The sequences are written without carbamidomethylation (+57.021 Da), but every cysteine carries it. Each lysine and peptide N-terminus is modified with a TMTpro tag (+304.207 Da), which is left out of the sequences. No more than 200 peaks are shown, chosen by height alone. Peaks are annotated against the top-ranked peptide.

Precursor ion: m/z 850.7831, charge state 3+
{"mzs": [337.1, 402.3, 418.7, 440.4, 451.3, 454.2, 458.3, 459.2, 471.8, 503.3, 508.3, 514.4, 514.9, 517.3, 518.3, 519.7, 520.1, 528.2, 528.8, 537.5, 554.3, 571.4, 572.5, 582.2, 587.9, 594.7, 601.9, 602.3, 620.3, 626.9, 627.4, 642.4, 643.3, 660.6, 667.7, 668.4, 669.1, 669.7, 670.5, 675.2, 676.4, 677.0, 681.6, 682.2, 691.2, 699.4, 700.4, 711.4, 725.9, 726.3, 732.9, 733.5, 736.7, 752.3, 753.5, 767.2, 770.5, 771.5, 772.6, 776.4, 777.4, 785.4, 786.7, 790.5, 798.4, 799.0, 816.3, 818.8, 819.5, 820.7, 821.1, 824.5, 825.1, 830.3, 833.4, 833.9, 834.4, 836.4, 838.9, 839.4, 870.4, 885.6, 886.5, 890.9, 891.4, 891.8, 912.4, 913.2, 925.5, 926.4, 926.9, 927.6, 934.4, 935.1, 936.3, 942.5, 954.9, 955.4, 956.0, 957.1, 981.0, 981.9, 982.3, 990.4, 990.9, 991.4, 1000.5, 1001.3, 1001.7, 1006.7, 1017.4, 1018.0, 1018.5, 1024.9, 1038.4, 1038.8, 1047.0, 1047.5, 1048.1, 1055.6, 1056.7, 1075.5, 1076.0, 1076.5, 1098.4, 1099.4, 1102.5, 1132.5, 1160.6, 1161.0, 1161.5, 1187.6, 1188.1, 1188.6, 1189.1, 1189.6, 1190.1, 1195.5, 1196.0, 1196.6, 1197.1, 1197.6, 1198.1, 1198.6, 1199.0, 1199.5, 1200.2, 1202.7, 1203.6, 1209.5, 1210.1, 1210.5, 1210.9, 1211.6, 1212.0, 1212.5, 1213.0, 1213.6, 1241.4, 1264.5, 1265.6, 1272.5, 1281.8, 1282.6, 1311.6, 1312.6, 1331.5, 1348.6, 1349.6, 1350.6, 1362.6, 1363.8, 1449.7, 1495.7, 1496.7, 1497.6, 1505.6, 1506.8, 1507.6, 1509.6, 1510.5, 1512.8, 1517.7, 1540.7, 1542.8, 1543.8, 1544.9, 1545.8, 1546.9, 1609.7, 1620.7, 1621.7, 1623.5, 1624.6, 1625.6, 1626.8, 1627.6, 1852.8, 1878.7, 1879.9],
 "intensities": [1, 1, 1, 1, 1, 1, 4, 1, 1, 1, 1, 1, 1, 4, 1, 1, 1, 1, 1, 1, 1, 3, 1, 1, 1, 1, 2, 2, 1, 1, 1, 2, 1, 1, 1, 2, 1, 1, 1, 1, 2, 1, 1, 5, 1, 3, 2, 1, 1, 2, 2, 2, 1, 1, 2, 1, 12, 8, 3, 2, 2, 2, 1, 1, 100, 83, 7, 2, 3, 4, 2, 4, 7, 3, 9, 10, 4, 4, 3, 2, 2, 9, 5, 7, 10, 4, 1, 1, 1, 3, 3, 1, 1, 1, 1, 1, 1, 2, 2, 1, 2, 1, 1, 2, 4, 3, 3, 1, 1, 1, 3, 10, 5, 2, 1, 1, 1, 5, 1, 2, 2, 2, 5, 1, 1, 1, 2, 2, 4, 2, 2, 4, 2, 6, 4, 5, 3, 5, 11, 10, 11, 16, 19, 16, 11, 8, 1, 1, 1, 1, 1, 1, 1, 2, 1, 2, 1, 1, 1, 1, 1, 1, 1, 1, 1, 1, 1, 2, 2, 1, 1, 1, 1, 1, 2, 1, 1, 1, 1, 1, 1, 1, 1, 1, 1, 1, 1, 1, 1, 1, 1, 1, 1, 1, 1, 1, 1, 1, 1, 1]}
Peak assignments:
mz,ion
770.5,y_7 or b_4
1018.0,y_18++
891.4,y_16++ or b_13++
833.9,b_12++
885.6,y_8
886.5,y_8 isotope
517.3,b_2
458.3,y_4
571.4,y_5
1000.5,y_9
1348.6,y_12
990.4,b_15++
1055.6,b_7
642.4,y_6
601.9,b_8++
1349.6,y_12 isotope
1056.7,b_7 isotope
1001.3,y_9 isotope
518.3,b_2 isotope
459.2,y_4 isotope
572.5,y_5 isotope
Proposed peptide: PDRPTAIFCSTDDQAIGILR [highly likely, 90%]
Elemental formula: C104[13C]7H181N29[15N]2O35S
Cleavages seen: 8 of 19
Source protein: Transcriptional regulator, LacI family (KY5_3794, A0A291QB00)
Measured neutral mass: 2549.327 Da

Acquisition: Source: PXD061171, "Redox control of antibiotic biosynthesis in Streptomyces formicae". Sample: Streptomyces formicae. Conditions of this sample: material: whole-cell biomass; medium: SFM agar; time: 5 days growth. Digestion was done with trypsin. For these measurements the instrument was Orbitrap Eclipse and fragmentation was done by CID. Fragments were measured at unit resolution, so match them within 0.5 m/z.